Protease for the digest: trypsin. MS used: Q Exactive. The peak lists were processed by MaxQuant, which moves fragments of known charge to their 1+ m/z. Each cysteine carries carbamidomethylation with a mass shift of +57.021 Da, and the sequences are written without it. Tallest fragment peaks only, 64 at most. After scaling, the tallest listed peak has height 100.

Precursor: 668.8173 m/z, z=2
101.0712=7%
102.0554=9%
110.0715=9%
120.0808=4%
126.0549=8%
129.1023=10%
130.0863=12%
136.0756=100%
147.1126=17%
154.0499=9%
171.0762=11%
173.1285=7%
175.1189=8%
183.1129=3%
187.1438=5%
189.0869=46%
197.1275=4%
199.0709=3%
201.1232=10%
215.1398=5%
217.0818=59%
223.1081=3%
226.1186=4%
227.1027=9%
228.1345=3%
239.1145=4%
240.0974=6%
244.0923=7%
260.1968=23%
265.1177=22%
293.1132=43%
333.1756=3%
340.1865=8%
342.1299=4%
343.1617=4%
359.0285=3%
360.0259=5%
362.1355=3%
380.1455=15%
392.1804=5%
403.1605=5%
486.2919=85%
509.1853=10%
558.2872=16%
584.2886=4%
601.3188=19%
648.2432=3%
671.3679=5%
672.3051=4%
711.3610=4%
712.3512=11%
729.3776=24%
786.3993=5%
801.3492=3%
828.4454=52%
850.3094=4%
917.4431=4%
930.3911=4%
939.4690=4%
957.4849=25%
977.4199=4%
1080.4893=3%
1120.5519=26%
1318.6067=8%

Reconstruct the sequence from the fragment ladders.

In neutral form, the 2+ precursor at m/z 668.8173 has a mass of 1335.620 Da.

Starting from water plus a proton (19.018), the y series reads from the C-terminus:
y1 147.1126: +128.0948 = K
y2 260.1968: +113.0842 = L/I
y4 486.2919: +226.0951 = a mass that would fit E + P
y5 601.3188: +115.0269 = D
y6 729.3776: +128.0588 = Q
y7 828.4454: +99.0678 = V
y8 957.4849: +129.0395 = E
y9 1120.5519: +163.0670 = Y
How far from the last y ion to MH+? 216.08 = a mass that would fit D + T, or E + S

b ladder as read from the N-terminus, with a proton (1.007) as the base:
b2 217.0818: +216.0745 = a mass that would fit D + T, or E + S
b3 380.1455: +163.0637 = Y
b4 509.1853: +129.0398 = E

Result: <216.0745>YEVQD<226.0951>LK, incomplete where a mass is shown. Leu and Ile weigh the same, so both are written L.

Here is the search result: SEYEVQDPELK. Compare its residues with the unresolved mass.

216.0745 = SE (calculated 216.075)
226.0951 = PE (calculated 226.095)
Total: 1335.619 Da calculated, 1335.620 Da from the precursor.

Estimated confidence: very strong, 99%
Fragment annotation: Q immonium (101.07), E immonium (102.06), y1-18 (129.10), y1-17 (130.09), Y immonium (136.08), y1 (147.11), a2 (189.09), b2-18 (199.07), b2 (217.08), int(PE) (227.10), int(VQ) (228.13), int(QD) (244.09), y2 (260.20), int(EY-28) (265.12), int(EY) (293.11), int(PEL) (340.19), int(DPE) (342.13), int(VQD) (343.16), b3-18 (362.14), b3 (380.15), int(YEV) (392.18), y4 (486.29), b4 (509.19), y5-17 (584.29), y5 (601.32), y6-18 (711.36), y6-17 (712.35), y6 (729.38), y7 (828.45), b8-18 (930.39), y8-18 (939.47), y8 (957.48), y9 (1120.55)